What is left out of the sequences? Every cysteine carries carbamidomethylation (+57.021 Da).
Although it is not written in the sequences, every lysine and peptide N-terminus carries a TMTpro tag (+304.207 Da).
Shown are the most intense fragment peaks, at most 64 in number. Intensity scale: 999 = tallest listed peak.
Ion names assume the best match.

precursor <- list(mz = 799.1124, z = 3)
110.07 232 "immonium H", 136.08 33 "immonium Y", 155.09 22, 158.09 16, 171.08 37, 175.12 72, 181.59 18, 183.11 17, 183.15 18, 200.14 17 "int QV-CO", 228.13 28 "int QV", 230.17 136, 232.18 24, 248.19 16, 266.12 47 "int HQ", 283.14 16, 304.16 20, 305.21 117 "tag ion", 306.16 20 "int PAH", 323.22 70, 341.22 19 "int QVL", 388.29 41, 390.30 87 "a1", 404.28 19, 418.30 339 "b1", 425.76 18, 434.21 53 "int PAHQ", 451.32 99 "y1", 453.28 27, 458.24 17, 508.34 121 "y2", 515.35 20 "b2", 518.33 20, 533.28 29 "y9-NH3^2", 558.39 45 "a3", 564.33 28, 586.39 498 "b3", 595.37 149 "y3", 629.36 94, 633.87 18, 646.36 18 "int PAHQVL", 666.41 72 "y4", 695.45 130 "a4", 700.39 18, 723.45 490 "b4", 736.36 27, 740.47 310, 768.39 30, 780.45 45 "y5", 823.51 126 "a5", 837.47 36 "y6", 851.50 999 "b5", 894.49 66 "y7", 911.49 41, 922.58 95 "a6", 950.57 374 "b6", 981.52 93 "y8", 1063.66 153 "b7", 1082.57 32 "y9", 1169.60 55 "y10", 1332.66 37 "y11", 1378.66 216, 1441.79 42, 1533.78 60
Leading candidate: IPAHQVLYSTSGGNASGK
Posterior probability: 99%
Precursor mass error: +0.0 ppm
Share of listed intensity explained: 76%
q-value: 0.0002
Source protein: Myoferlin (Myof, Q69ZN7)
Protein positions: 778-795
Species: Mus musculus
Stretches of unproven order: none

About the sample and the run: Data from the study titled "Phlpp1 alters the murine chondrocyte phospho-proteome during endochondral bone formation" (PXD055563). This sample is of Mus musculus origin. Conditions of this sample: material: chondrocytes; extract: total protein (unenriched); fraction: 03. Protease: trypsin. Recorded on Orbitrap Fusion Lumos.